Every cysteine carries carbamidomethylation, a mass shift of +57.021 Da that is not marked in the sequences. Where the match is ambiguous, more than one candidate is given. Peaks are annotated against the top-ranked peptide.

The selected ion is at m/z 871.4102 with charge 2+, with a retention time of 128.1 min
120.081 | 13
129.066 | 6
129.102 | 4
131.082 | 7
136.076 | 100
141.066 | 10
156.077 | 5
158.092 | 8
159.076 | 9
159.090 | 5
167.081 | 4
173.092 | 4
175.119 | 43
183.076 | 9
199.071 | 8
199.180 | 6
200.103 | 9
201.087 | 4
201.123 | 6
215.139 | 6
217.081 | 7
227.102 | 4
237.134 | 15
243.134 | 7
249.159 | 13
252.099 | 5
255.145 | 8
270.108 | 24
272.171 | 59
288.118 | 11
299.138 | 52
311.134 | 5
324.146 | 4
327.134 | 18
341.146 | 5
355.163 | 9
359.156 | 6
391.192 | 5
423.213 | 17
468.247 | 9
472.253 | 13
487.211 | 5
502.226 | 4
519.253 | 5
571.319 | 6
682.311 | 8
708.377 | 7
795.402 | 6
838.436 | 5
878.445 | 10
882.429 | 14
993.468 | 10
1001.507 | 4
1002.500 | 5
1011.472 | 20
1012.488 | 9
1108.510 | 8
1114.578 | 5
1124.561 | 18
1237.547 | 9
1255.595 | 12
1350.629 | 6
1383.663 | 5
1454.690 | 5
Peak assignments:
* 175.119 = y_1
* 391.192 = y_3
* 519.253 = y_4
* 682.311 = y_5
* 795.402 = y_6
* 882.429 = y_7
* 1011.472 = y_8
* 1124.561 = y_9
* 1255.595 = y_10
* 1383.663 = y_11
* 1454.690 = y_12
* 159.076 = b_2
* 288.118 = b_3
* 359.156 = b_4
* 487.211 = b_5
* 158.092 = y_1-NH3
* 502.226 = y_4-NH3
* 993.468 = y_8-H2O
* 141.066 = b_2-H2O
* 270.108 = b_3-H2O
* 341.146 = b_4-H2O
* 131.082 = a_2
* 173.092 = int(EA-CO)
* 183.076 = int(EA-H2O)
* 199.071 = int(SE-H2O)
* 200.103 = int(AQ)
* 201.087 = int(EA)
* 201.123 = int(SL)
* 215.139 = int(LE-CO)
* 217.081 = int(SE)
* 243.134 = int(LE)
* 136.076 = Imm-Y
Best candidate: ASEAQMLESLYQSER (firm)
Molecular formula: C72H116N20O28S
Calculated monoisotopic mass: 1740.7989 Da
Share of listed intensity explained: 54%
Bond coverage: 12 of 14
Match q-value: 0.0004
From protein: Meiosis-specific nuclear structural protein 1 (CHLRE_17g737100v5, A0A2K3CRG7)
Location: 75-89
Order taken from the database: A1-S2, S13-E14

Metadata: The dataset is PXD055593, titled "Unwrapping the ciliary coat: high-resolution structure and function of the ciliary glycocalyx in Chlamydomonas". The biological material was derived from Chlamydomonas reinhardtii. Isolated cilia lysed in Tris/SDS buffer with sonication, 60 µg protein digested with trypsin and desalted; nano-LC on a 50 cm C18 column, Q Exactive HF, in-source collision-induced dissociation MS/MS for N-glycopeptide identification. Experimental condition: strain: M32; genotype: wild type; material: isolated cilia. The digesting enzyme was trypsin. For these measurements the instrument was Q Exactive HF and fragmentation was done by HCD.